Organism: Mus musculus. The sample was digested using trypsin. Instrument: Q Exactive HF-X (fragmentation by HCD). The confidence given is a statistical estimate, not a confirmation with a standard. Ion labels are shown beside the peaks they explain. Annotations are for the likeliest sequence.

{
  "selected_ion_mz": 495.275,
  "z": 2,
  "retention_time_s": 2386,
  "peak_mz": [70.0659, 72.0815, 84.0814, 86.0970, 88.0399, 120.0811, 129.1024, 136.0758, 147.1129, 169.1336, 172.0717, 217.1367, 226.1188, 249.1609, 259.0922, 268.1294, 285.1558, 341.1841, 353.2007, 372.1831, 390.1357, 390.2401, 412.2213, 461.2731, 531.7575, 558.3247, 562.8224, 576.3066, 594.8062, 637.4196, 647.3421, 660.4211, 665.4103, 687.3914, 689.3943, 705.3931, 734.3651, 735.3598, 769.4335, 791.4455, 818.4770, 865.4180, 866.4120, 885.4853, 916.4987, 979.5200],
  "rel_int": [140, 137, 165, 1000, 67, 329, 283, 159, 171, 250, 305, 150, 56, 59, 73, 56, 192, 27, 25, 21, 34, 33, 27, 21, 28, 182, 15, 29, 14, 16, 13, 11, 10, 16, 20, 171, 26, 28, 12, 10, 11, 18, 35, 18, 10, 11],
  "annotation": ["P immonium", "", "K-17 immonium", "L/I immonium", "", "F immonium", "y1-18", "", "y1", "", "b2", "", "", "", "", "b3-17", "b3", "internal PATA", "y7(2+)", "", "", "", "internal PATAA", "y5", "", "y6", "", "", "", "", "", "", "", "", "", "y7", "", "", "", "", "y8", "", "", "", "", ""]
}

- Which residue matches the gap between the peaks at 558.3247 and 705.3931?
  Between the peaks lies a gap of 147.0684, matching phenylalanine (F), for which the residue mass is 147.0684.

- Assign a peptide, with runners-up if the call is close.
  NGIFPATAAK
Confidence: 0.99

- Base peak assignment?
  Ion L/I immonium is the peak at m/z 86.0970: the immonium ion of leucine or isoleucine.